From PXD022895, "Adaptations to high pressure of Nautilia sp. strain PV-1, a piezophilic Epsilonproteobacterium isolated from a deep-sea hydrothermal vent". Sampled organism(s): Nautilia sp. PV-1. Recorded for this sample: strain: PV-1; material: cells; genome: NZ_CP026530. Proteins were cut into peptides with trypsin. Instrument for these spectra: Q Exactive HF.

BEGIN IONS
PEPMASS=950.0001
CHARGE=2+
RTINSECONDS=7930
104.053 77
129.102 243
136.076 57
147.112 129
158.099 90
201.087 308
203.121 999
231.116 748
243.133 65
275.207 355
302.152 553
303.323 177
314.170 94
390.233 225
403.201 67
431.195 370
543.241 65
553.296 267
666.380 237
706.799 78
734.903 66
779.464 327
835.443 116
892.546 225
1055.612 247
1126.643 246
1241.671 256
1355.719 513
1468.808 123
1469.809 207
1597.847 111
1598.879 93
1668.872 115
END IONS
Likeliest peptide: MVAELNDAYILLYDKK (prob. 0.99)
Formula: C87H139N19O26S
Calculated mass: 1897.9859 Da
Precursor error: -0.2 ppm
Intensity explained: 92%
Bonds covered: 14 of 15
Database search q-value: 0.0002
Protein: Chaperonin GroEL (groEL, B9L698)
Protein positions: 211-226
Neutral mass: 1897.986 Da
Peak assignments: 147.112 is y1 | 275.207 is y2 | 390.233 is y3 | 553.296 is y4 | 666.380 is y5 | 779.464 is y6 | 892.546 is y7 | 1055.612 is y8 | 1126.643 is y9 | 1241.671 is y10 | 1355.719 is y11 | 1468.808 is y12 | 734.903 is y12++ | 1597.847 is y13 | 1668.872 is y14 | 231.116 is b2 | 302.152 is b3 | 431.195 is b4 | 129.102 is y1-H2O | 203.121 is a2 | 403.201 is a4 | 201.087 is internal AE | 243.133 is internal EL | 314.170 is internal AEL | 104.053 is M immonium | 136.076 is Y immonium | 1469.809 is y12 M+1